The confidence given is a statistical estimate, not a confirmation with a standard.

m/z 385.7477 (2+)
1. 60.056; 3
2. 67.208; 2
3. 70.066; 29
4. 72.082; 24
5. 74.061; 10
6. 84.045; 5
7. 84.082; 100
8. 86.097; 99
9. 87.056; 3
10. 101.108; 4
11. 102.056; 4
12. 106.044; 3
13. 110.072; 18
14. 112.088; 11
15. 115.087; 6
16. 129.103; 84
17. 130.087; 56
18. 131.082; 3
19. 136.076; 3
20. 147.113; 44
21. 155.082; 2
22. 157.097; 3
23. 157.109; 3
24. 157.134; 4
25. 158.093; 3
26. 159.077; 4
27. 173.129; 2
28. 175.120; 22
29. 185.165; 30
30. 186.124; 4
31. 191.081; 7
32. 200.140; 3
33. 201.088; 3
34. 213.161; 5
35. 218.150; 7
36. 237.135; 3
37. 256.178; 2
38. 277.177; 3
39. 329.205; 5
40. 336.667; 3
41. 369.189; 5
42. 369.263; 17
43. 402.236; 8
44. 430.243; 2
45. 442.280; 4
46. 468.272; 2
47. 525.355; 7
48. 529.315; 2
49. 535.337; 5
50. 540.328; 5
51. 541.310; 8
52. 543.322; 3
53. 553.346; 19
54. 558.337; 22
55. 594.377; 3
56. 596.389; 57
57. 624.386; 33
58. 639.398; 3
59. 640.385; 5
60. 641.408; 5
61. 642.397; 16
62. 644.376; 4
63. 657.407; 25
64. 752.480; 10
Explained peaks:
147.113  y1 +K
218.150  y2 +A
402.236  y4 +PS
558.337  y5 +R
657.407  y6 +V
329.205  y6²⁺
213.161  b2 +LV
369.263  b3 +R
553.346  b5 +PS
277.177  b5²⁺
624.386  b6 +A
129.103  y1-H2O
130.087  y1-NH3
200.140  y2-H2O
540.328  y5-H2O
541.310  y5-NH3
639.398  y6-H2O
640.385  y6-NH3
535.337  b5-H2O
185.165  a2
525.355  a5
596.389  a6
131.082  internal-SA-CO
159.077  internal-SA
256.178  internal-VR
70.066  imm. P
72.082  imm. V
84.082  imm. K-NH3
86.097  imm. L/I
101.108  imm. K
112.088  imm. R-NH3
Candidate sequences:
#1 LVRPSAK	98%
PTMs: none
Molecular formula: C34H63N11O9
Intensity explained: 81%
Bond coverage: 5 of 6
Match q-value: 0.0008

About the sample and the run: Sample origin: Streptomyces rimosus subsp. rimosus. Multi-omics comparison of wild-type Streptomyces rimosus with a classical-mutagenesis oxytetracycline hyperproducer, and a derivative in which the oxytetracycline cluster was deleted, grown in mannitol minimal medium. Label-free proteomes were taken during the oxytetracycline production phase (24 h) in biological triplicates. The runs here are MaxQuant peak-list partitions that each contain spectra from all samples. Sample conditions: material: cells. Enzyme used for proteolysis: trypsin. Recorded on Q Exactive HF. Fragment peaks have been charge-reduced to 1+ wherever their charge could be determined.